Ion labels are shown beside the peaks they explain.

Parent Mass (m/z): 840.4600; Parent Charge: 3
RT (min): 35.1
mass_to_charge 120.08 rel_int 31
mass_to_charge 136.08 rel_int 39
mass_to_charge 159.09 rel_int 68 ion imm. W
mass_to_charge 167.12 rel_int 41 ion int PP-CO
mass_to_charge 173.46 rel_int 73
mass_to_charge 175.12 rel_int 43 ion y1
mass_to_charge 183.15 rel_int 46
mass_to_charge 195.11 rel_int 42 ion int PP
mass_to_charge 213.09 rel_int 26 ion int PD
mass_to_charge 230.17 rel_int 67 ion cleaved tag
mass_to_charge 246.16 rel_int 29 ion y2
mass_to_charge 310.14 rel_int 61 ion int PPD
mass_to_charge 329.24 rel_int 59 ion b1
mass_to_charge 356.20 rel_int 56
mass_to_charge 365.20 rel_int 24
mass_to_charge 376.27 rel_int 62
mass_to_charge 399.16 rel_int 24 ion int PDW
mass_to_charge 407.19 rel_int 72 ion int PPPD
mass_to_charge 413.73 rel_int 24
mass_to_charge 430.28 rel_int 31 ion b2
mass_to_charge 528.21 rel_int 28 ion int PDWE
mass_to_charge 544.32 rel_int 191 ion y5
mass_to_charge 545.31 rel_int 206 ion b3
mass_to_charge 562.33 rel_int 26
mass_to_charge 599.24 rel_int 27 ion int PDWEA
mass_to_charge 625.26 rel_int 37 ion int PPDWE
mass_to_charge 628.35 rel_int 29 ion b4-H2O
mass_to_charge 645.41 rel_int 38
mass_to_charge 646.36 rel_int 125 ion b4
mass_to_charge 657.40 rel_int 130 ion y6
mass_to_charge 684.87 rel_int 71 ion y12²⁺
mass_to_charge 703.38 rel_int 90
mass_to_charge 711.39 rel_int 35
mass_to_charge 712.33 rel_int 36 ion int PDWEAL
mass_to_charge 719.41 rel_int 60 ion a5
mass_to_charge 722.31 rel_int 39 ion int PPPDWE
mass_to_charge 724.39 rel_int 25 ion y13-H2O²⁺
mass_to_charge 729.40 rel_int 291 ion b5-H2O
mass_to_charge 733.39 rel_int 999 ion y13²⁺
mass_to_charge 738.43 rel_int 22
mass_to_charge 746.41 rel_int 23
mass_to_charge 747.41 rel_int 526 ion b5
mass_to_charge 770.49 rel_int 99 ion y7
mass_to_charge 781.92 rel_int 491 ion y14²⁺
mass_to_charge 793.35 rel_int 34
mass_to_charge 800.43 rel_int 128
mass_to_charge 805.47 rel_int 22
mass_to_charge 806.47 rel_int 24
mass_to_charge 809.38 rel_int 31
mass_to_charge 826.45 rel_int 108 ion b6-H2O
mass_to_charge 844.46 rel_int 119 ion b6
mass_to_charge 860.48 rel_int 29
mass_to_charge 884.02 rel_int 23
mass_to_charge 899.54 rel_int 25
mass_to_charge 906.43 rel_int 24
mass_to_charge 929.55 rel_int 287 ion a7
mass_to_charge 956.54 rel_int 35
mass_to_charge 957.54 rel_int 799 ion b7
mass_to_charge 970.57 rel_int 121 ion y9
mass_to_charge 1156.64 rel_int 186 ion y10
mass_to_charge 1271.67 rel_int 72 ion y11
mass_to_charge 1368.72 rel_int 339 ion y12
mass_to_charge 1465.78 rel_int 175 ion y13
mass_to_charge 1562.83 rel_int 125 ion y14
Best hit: (+229.16)-VTDTTPIPPPDWEALIGQIAR
P(correct): 0.99
Mods: a TMT 6/10/11-plex tag on the N-terminus; Theoretical neutral mass: 2518.3634 Da; Explained intensity: 87%; Bond coverage: 17 of 20; From protein: Replication factor C subunit 5 (CTHT_0013780, G0S1J1); Residues: 240-260; Species: Chaetomium thermophilum

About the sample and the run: This sample is of Thermochaetoides thermophila origin. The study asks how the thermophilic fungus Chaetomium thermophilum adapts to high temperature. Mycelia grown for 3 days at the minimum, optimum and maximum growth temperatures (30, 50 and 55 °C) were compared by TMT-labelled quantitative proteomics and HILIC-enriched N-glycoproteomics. The sample: strain: CGMCC 3.17990; material: mycelium; medium: CCM medium; time: 3 days growth; temperature: 30, 50 and 55 °C mixed in one TMT set; fraction: 10. Proteins were proteolysed with trypsin. Acquired on Q Exactive Plus with HCD.